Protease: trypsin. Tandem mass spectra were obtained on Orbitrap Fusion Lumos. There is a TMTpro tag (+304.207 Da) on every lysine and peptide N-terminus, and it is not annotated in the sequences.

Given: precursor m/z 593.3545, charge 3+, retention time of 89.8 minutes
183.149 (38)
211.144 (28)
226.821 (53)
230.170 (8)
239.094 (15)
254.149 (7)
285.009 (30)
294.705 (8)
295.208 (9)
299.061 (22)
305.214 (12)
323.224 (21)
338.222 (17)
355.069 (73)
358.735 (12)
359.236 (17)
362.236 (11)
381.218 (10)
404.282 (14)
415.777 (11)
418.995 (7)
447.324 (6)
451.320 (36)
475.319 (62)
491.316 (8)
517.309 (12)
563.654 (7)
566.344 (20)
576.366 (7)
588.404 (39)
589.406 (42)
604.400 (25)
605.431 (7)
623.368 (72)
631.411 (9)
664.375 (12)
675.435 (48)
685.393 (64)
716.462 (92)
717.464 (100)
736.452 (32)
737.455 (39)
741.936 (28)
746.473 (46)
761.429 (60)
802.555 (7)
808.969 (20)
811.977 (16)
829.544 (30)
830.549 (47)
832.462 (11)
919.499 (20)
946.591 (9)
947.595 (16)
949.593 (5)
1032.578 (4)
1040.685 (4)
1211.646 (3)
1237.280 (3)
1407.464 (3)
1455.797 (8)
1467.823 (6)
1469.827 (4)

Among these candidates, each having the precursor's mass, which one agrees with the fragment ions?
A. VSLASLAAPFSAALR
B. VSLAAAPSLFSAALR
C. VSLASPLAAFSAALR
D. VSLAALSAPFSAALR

VSLAALSAPFSAALR (D).

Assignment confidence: firm
Matched peaks: 305.214 = cleaved tag, 359.236 = y3+, 381.218 = y7++, 404.282 = b1+, 491.316 = b2+, 517.309 = y5+, 604.400 = b3+, 664.375 = y6+, 675.435 = b4+, 746.473 = b5+, 761.429 = y7+, 832.462 = y8+, 919.499 = y9+, 946.591 = b7+, 1032.578 = y10+